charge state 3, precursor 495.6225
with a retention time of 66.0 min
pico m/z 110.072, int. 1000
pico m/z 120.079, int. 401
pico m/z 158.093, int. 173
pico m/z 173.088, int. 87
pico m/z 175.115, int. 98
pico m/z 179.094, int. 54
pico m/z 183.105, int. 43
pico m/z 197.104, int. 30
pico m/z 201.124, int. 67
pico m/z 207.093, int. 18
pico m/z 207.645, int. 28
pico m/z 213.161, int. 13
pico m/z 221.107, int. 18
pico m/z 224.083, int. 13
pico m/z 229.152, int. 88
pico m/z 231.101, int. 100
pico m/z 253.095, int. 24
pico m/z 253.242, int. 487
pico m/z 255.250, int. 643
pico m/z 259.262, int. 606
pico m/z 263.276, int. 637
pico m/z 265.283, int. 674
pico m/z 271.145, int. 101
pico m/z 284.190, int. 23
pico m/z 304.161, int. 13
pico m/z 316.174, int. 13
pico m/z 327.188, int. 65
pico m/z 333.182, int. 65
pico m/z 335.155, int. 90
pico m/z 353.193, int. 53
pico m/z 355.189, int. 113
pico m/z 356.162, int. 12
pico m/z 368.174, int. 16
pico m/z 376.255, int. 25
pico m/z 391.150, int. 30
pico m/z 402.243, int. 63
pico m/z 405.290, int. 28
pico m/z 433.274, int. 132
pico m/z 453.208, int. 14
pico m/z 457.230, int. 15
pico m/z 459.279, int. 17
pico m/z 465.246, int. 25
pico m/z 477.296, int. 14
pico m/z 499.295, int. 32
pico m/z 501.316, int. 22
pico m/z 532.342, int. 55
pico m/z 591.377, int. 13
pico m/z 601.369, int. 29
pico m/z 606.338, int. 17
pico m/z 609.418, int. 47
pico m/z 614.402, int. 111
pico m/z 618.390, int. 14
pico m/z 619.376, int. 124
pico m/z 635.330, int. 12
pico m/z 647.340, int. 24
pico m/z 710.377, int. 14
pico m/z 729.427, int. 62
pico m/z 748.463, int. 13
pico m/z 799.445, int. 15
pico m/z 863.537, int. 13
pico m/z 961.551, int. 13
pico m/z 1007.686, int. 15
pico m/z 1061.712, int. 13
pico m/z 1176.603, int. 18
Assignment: [TMTpro]-QVSHDLVAVGR (firm)
Modifications: a TMTpro tag on the N-terminus | Calculated mass: 1483.8432 Da | Precursor mass error: +1.7 ppm | Share of listed intensity explained: 26% | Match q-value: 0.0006 | Measured neutral mass: 1483.846 Da | Order not fixed by the main ion series: A8-R11
Assignments:
pico m/z 110.072, int. 1000 [imm(H)]
pico m/z 120.079, int. 401 [none]
pico m/z 158.093, int. 173 [y1-NH3]
pico m/z 173.088, int. 87 [none]
pico m/z 175.115, int. 98 [none]
pico m/z 179.094, int. 54 [none]
pico m/z 183.105, int. 43 [none]
pico m/z 197.104, int. 30 [none]
pico m/z 201.124, int. 67 [none]
pico m/z 207.093, int. 18 [none]
pico m/z 207.645, int. 28 [none]
pico m/z 213.161, int. 13 [none]
pico m/z 221.107, int. 18 [none]
pico m/z 224.083, int. 13 [none]
pico m/z 229.152, int. 88 [none]
pico m/z 231.101, int. 100 [none]
pico m/z 253.095, int. 24 [none]
pico m/z 253.242, int. 487 [none]
pico m/z 255.250, int. 643 [none]
pico m/z 259.262, int. 606 [none]
pico m/z 263.276, int. 637 [none]
pico m/z 265.283, int. 674 [none]
pico m/z 271.145, int. 101 [none]
pico m/z 284.190, int. 23 [none]
pico m/z 304.161, int. 13 [none]
pico m/z 316.174, int. 13 [none]
pico m/z 327.188, int. 65 [none]
pico m/z 333.182, int. 65 [none]
pico m/z 335.155, int. 90 [none]
pico m/z 353.193, int. 53 [none]
pico m/z 355.189, int. 113 [none]
pico m/z 356.162, int. 12 [none]
pico m/z 368.174, int. 16 [none]
pico m/z 376.255, int. 25 [none]
pico m/z 391.150, int. 30 [none]
pico m/z 402.243, int. 63 [y4]
pico m/z 405.290, int. 28 [none]
pico m/z 433.274, int. 132 [b1]
pico m/z 453.208, int. 14 [int SHDL]
pico m/z 457.230, int. 15 [none]
pico m/z 459.279, int. 17 [none]
pico m/z 465.246, int. 25 [int HDLV]
pico m/z 477.296, int. 14 [none]
pico m/z 499.295, int. 32 [none]
pico m/z 501.316, int. 22 [y5]
pico m/z 532.342, int. 55 [b2]
pico m/z 591.377, int. 13 [a3]
pico m/z 601.369, int. 29 [b3-H2O]
pico m/z 606.338, int. 17 [none]
pico m/z 609.418, int. 47 [none]
pico m/z 614.402, int. 111 [y6]
pico m/z 618.390, int. 14 [none]
pico m/z 619.376, int. 124 [b3]
pico m/z 635.330, int. 12 [none]
pico m/z 647.340, int. 24 [none]
pico m/z 710.377, int. 14 [none]
pico m/z 729.427, int. 62 [y7]
pico m/z 748.463, int. 13 [none]
pico m/z 799.445, int. 15 [none]
pico m/z 863.537, int. 13 [none]
pico m/z 961.551, int. 13 [none]
pico m/z 1007.686, int. 15 [none]
pico m/z 1061.712, int. 13 [none]
pico m/z 1176.603, int. 18 [none]

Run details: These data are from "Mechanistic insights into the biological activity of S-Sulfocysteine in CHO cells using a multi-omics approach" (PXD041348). Source species: Cricetulus griseus. Recorded for this sample: run type: fraction series; strain: CHO-K1 GS; material: cells; extract: tryptic peptides, high pH reversed-phase fraction; fraction: fraction 2. Enzyme used for proteolysis: trypsin. Note that the instrument was timsTOF Pro.